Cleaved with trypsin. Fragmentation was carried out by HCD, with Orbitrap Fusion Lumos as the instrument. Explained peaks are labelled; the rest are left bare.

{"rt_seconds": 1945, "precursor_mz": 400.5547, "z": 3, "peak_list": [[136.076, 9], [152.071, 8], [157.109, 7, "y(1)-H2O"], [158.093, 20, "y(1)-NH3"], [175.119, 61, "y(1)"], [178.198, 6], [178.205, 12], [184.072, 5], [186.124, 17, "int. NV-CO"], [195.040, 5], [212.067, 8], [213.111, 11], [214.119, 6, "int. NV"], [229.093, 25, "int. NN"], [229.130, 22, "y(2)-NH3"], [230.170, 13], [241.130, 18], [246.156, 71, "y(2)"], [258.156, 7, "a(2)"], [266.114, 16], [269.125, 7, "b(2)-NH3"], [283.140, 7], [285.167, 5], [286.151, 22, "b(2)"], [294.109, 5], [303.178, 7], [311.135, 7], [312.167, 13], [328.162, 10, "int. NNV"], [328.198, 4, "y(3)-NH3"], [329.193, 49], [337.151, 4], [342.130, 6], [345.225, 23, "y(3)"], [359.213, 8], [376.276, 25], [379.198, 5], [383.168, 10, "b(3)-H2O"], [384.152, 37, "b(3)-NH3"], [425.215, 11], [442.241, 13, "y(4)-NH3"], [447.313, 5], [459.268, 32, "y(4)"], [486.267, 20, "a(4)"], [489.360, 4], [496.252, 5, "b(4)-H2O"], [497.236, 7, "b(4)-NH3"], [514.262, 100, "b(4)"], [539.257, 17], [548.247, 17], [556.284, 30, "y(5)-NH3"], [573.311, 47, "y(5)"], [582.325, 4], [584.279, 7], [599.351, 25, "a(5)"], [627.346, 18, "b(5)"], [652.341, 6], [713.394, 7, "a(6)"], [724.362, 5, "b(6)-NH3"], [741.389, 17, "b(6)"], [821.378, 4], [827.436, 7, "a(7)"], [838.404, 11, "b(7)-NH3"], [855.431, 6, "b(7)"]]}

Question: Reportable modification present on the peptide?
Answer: No.

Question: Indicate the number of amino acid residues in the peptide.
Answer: A total of 10 residues.

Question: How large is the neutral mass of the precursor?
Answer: Multiplying (m/z − 1.00728) by 3 gives a neutral mass of 1198.642 Da.

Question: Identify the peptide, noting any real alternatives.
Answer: REDLLNNVAR (99%)

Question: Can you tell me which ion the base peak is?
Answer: At m/z 514.262 the ion is b(4), which denotes the first 4 residues (REDL), charge 1+.